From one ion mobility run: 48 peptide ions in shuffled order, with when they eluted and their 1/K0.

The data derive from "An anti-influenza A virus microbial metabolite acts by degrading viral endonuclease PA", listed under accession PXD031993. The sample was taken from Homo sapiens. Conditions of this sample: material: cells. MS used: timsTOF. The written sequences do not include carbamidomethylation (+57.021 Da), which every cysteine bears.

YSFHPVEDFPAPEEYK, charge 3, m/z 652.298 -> 1/K0 0.882, RT 50.6 min
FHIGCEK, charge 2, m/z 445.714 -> 1/K0 0.801, RT 12.2 min
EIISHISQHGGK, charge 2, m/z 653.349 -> 1/K0 0.951, RT 9.0 min
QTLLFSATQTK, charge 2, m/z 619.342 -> 1/K0 0.966, RT 40.1 min
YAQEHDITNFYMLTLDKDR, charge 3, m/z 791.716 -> 1/K0 1.031, RT 56.8 min
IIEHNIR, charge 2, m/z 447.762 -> 1/K0 0.835, RT 8.0 min
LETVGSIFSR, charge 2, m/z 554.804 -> 1/K0 0.894, RT 49.0 min
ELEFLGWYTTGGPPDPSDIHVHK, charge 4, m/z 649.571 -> 1/K0 0.867, RT 68.4 min
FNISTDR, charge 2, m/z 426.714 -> 1/K0 0.790, RT 20.0 min
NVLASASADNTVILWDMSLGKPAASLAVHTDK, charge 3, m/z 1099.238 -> 1/K0 1.177, RT 76.3 min
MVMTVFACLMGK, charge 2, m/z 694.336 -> 1/K0 0.992, RT 80.1 min
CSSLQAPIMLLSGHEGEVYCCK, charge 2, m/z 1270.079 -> 1/K0 1.310, RT 63.5 min
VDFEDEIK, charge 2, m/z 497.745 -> 1/K0 0.850, RT 35.6 min
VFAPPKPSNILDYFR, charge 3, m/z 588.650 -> 1/K0 0.835, RT 73.0 min
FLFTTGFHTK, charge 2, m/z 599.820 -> 1/K0 0.955, RT 46.2 min
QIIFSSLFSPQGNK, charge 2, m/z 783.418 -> 1/K0 1.050, RT 71.6 min
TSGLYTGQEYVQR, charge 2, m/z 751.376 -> 1/K0 1.014, RT 28.0 min
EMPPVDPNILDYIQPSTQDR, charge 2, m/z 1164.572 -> 1/K0 1.272, RT 81.1 min
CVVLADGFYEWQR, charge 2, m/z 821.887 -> 1/K0 1.067, RT 64.7 min
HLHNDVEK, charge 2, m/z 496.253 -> 1/K0 0.855, RT 1.1 min
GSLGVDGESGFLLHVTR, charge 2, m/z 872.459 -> 1/K0 1.169, RT 55.3 min
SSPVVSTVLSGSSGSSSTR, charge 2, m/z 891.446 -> 1/K0 1.125, RT 35.4 min
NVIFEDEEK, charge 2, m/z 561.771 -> 1/K0 0.910, RT 27.7 min
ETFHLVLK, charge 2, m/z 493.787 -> 1/K0 0.842, RT 37.8 min
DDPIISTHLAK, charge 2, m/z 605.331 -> 1/K0 0.965, RT 30.2 min
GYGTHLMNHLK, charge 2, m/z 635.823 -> 1/K0 0.971, RT 15.2 min
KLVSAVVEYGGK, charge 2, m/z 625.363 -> 1/K0 0.963, RT 24.6 min
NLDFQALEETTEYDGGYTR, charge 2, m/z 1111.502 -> 1/K0 1.219, RT 65.4 min
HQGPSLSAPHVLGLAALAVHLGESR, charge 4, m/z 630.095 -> 1/K0 0.963, RT 69.3 min
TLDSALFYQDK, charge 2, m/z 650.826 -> 1/K0 0.957, RT 45.9 min
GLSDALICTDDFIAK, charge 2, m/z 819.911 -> 1/K0 1.087, RT 68.3 min
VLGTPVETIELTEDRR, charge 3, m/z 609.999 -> 1/K0 0.916, RT 48.2 min
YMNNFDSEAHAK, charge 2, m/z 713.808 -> 1/K0 0.993, RT 14.5 min
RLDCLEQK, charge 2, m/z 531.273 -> 1/K0 0.887, RT 10.2 min
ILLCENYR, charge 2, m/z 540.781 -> 1/K0 0.915, RT 32.1 min
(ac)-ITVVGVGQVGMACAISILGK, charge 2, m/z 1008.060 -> 1/K0 1.207, RT 76.9 min
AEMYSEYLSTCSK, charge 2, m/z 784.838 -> 1/K0 1.039, RT 37.9 min
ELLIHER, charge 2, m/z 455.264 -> 1/K0 0.825, RT 17.2 min
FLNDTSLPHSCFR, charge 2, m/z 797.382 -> 1/K0 1.093, RT 39.4 min
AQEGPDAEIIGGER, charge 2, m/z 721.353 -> 1/K0 0.973, RT 28.2 min
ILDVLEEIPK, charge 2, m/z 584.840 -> 1/K0 0.921, RT 69.1 min
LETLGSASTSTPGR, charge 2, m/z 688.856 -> 1/K0 0.980, RT 21.1 min
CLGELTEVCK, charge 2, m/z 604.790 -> 1/K0 0.898, RT 32.6 min
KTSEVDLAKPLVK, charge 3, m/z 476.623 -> 1/K0 0.853, RT 22.7 min
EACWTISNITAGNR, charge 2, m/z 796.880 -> 1/K0 1.041, RT 48.7 min
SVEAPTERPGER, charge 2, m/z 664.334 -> 1/K0 0.970, RT 8.6 min
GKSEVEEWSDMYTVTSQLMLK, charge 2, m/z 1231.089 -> 1/K0 1.311, RT 78.8 min
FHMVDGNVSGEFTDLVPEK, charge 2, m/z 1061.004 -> 1/K0 1.228, RT 59.9 min